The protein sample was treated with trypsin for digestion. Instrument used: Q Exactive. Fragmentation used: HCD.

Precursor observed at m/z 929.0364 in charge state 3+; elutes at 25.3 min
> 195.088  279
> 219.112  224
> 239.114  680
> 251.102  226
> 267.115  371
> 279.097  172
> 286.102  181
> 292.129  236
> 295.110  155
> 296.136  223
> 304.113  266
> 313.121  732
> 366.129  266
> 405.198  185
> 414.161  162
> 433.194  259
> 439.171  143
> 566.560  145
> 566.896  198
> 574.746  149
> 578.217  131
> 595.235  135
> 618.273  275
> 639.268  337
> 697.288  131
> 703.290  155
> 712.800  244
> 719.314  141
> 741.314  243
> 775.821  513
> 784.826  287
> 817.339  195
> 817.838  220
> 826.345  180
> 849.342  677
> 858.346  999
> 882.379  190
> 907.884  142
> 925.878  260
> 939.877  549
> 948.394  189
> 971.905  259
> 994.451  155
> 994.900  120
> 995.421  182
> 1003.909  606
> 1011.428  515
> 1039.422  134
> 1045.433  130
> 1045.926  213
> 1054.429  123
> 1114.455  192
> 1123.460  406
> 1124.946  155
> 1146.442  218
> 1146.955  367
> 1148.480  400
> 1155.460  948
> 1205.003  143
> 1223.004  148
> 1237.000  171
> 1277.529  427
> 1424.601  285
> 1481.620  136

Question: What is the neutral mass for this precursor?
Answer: Applying (m/z − 1.00728) × 3 yields 2784.087 Da.

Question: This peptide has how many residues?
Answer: A total of 23 residues.

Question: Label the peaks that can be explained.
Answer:
313.121 y2
239.114 b2
296.136 b3
433.194 b4
618.273 b6
719.314 b7
882.379 b8
1011.428 b9
1148.480 b10
574.746 b10^2+
1277.529 b11
639.268 b11^2+
1424.601 b12
712.800 b12^2+
1481.620 b13
741.314 b13^2+
784.826 b14^2+
858.346 b15^2+
939.877 b16^2+
1003.909 b17^2+
1054.429 b18^2+
1155.460 b20^2+
1237.000 b21^2+
295.110 y2-H2O
775.821 b14-H2O^2+
849.342 b15-H2O^2+
994.900 b17-H2O^2+
1045.433 b18-H2O^2+
1045.926 b18-NH3^2+
1146.955 b20-NH3^2+
405.198 a4
195.088 HG internal
251.102 DY-CO internal
279.097 DY internal
286.102 TSD-H2O internal
292.129 YQ internal
304.113 TSD internal
366.129 SDY internal

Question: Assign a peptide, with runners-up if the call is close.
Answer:
- THGHGQTYEHEFGSM[Oxidation]YQTSDYMY (very strong)